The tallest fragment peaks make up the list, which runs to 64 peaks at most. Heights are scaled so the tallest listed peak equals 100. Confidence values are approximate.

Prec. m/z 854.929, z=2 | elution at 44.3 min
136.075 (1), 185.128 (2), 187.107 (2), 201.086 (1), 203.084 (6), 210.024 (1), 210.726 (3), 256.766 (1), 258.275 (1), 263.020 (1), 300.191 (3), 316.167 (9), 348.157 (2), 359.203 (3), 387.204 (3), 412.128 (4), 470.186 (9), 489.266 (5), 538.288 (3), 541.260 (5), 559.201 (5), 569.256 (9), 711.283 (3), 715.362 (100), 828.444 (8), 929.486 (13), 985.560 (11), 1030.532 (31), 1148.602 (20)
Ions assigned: imm Y = 136.075, int. LA = 185.128, int. AE = 201.086, b2 = 203.084, b3 = 316.167, b4 = 387.204, int. PEEN = 470.186, y4 = 489.266, int. PEENV = 569.256, y6 = 715.362, y7 = 828.444, y8 = 929.486, y9 = 1030.532
ID: AMLAEYTTIPEENVK 0.99
Chemical formula: C75H121N17O26S
Theoretical neutral mass: 1707.8389 Da
Backbone bonds with an ion: 8 of 14
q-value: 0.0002
Neutral mass: 1707.843 Da
Order not shown by the fragments: A1-M2, E5-Y6, P10-E11, E12-K15

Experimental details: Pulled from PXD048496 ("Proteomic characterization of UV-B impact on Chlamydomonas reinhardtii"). The material is from Chlamydomonas reinhardtii. Experimental condition: material: cells, membrane-enriched pellet; treatment: UV-B; time: 16 h; medium: High Salt Medium. Protein cleavage by trypsin. Measured on Q Exactive HF.